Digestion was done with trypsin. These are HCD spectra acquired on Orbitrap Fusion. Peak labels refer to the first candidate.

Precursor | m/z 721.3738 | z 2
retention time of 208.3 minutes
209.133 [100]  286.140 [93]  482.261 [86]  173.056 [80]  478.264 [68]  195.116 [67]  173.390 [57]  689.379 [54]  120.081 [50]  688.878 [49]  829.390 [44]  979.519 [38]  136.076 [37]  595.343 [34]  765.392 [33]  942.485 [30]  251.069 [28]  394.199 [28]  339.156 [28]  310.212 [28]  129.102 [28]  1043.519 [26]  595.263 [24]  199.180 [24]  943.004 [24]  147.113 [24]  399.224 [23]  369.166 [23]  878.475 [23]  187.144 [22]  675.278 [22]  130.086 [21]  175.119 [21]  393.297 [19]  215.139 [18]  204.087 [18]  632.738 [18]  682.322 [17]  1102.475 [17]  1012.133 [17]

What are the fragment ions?
y1 +K 147.113; y4 +PFS 478.264; y6 +GM[Oxidation] 682.322; y7 +F 829.390; y9 +TL 1043.519; b1 +[Carbamyl]-E 173.056; b2 +L 286.140; b3 +L 399.224; y1-H2O 129.102; y1-NH3 130.086; y7-CH4SO 765.392; y8-CH4SO 878.475; y9-CH4SO 979.519; b4-H2O 482.261; b5-H2O 595.343; internal LT-CO 187.144; internal LT 215.139; F immonium 120.081

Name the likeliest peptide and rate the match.
#1 [Carbamyl]-ELLTLFGM[Oxidation]PFSK [high, 90%]

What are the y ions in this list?
y1, y4, y6, y7 and y9.

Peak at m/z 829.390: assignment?
The ion observed at m/z 829.390 is y7. It represents the last 7 residues (FGMPFSK), charge 1+.

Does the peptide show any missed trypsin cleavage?
None present.

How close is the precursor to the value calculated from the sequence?
A theoretical m/z of 721.3734 puts the error at +0.5 ppm.